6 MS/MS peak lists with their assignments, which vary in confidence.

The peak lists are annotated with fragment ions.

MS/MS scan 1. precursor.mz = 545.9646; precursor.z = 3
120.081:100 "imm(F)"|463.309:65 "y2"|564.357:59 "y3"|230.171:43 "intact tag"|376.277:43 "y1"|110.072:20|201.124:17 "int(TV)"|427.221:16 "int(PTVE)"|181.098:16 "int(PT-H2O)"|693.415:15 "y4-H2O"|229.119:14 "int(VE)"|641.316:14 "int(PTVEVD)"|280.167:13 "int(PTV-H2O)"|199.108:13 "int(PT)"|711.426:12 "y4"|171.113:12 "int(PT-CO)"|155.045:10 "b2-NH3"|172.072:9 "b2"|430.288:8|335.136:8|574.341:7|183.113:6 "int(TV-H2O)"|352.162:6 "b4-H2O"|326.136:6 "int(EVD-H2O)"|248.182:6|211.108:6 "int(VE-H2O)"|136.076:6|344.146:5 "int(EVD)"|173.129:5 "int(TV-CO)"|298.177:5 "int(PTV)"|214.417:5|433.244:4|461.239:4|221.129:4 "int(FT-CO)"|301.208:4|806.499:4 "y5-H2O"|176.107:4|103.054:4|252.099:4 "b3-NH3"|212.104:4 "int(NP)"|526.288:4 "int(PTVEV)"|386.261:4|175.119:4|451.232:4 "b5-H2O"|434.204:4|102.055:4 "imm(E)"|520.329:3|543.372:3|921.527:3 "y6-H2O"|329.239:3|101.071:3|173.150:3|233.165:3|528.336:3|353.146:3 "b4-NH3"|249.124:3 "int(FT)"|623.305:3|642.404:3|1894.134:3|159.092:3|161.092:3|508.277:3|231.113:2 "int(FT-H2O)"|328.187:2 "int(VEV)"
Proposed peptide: GNPTVEVDLFTSK(tmt)
Confidence: 0.90
Mods: a TMT 6/10/11-plex tag on K13 | Molecular formula: C70[13C]4H119N16[15N]O24 | Monoisotopic mass: 1634.8718 Da | Bond coverage: 5 of 12 | Organism: Homo sapiens

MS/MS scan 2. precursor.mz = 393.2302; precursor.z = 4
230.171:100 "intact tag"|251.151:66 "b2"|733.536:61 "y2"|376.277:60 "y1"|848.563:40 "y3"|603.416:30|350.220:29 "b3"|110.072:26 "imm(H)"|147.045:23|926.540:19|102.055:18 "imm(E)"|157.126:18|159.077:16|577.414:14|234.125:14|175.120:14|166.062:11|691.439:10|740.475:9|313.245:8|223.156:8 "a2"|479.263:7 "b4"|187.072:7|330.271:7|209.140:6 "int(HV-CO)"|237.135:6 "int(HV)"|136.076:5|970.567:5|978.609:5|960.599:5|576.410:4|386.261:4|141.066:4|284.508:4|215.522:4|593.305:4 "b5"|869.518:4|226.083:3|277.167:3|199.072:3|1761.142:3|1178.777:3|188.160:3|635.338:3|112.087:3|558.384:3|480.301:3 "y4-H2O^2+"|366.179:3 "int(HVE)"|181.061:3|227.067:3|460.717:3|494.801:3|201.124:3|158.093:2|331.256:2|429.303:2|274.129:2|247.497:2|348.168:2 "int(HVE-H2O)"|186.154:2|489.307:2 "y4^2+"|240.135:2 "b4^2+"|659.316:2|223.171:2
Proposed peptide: LHVENEDK(tmt)K(tmt)
Confidence: 0.99
Mods: a TMT 6/10/11-plex tag on K8 and a TMT 6/10/11-plex tag on K9 | Molecular formula: C63[13C]8H118N16[15N]2O21 | Monoisotopic mass: 1568.8928 Da | Bond coverage: 7 of 8 | Organism: Homo sapiens

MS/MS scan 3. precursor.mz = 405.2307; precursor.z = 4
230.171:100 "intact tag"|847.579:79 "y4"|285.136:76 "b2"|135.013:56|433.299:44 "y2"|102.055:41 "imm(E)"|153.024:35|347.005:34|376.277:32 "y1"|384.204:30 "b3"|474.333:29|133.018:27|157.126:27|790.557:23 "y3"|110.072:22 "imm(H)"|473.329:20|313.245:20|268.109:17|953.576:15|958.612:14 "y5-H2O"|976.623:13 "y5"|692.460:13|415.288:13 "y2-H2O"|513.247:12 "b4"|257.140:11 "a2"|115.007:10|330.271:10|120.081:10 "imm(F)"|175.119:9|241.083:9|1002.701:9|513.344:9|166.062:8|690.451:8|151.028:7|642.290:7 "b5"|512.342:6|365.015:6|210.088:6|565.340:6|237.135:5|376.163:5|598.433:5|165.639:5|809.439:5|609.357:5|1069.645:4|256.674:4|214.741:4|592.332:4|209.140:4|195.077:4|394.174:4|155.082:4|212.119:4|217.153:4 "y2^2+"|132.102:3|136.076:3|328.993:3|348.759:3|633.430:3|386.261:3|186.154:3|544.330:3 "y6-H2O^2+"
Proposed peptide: FHVEEEGK(tmt)GK(tmt)
Confidence: 0.99
Mods: a TMT 6/10/11-plex tag on K8 and a TMT 6/10/11-plex tag on K10 | Molecular formula: C67[13C]8H118N16[15N]2O21 | Monoisotopic mass: 1616.8928 Da | Bond coverage: 8 of 9 | Organism: Homo sapiens

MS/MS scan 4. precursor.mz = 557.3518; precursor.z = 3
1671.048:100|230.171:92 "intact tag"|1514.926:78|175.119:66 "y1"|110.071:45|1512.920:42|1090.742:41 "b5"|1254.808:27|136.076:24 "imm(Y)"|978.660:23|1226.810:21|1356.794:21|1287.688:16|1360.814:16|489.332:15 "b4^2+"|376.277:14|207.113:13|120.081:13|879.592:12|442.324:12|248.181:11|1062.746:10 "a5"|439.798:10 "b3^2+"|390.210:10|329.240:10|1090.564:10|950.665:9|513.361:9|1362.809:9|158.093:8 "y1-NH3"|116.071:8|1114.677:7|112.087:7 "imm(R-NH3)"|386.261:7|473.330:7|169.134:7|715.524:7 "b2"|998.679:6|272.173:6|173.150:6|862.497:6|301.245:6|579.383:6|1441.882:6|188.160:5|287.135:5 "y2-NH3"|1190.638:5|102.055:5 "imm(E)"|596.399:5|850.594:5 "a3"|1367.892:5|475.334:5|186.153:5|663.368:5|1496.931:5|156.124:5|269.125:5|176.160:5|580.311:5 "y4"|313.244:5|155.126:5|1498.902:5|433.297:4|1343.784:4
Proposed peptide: K(tmt)K(tmt)YVIYIER
Confidence: 0.65
Next best: (tmt)-KK(tmt)YVIYIER, 0.05
Positional isomers that this scan does not fully resolve.

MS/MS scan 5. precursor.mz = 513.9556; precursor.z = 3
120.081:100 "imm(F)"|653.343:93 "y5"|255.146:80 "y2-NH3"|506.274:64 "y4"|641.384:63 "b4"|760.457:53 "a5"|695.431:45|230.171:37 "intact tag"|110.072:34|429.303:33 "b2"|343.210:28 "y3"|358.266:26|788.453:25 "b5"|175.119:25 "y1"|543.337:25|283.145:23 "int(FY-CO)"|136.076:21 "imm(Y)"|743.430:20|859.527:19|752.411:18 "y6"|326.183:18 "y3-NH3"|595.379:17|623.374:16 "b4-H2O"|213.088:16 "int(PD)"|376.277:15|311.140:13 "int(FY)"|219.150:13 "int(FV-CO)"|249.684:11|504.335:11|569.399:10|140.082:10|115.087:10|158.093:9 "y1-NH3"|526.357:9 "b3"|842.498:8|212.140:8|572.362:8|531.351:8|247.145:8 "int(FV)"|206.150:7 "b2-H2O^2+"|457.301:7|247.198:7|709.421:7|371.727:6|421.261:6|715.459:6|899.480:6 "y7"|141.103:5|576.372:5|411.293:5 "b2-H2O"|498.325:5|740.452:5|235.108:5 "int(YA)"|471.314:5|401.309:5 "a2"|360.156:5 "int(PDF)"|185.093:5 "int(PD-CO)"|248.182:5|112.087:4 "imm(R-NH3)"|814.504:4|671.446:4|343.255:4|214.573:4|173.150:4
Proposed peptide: K(tmt)APDFVFYAPR
Confidence: 0.65
Next best: (tmt)-KAPDFVFYAPR, 0.30
Positional isomers that this scan does not fully resolve.

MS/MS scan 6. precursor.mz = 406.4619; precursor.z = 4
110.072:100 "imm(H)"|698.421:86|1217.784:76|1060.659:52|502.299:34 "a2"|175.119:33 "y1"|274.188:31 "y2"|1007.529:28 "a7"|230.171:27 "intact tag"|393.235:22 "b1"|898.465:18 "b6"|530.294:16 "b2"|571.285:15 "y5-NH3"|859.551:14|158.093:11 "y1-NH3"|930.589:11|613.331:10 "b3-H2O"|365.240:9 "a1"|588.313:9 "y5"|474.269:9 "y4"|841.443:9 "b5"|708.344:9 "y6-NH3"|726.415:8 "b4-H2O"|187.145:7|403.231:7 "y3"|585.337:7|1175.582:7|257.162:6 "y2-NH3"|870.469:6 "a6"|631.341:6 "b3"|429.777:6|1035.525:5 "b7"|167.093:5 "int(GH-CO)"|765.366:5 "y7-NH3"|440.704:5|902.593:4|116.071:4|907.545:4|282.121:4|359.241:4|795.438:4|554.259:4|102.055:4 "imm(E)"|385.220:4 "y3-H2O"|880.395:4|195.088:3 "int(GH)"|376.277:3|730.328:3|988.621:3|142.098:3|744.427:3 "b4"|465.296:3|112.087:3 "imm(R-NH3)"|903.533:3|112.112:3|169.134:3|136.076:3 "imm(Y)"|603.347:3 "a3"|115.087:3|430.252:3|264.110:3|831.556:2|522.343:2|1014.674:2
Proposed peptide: (tmt)-YHTIN(-nh3)GHNAEVR
Confidence: 0.45
Next best: (tmt)-YHTINGHN(-nh3)AEVR, 0.30
Positional isomers that this scan does not fully resolve.

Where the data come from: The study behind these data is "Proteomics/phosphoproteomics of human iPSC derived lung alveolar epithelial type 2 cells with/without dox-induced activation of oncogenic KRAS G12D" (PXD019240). The sample was prepared from Homo sapiens. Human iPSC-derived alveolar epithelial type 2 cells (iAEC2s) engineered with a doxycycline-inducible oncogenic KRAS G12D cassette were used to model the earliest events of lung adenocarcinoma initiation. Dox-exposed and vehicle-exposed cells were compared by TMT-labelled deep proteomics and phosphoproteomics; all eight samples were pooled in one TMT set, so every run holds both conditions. The proteins underwent trypsin digestion. The data come from Q Exactive HF-X. The peak lists were processed by MaxQuant, which moves fragments of known charge to their 1+ m/z.